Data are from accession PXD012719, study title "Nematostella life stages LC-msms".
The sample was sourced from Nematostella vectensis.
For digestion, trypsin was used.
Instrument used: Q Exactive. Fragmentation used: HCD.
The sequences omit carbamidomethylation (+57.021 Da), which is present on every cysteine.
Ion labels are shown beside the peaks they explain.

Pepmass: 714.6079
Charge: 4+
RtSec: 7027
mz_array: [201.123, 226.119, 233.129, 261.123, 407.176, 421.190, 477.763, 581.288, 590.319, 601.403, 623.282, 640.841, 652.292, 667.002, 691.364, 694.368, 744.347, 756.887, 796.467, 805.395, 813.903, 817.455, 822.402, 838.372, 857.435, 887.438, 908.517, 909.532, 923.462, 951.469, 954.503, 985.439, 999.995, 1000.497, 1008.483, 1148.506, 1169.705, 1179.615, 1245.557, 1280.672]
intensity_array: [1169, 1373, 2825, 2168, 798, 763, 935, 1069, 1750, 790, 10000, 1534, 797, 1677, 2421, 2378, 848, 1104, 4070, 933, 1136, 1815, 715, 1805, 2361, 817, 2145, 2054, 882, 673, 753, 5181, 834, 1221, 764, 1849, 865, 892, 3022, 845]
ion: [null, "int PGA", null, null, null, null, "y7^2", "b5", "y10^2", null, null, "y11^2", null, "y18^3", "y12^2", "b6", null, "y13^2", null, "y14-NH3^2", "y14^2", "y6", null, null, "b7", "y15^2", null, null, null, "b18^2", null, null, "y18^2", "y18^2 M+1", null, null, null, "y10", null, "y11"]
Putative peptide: GCHLLLYPGAFNMTTGPAHWELLTR - 99%
Modifications: only the fixed ones
Calculated mass: 2854.4047 Da
Cleavages seen: 11 of 24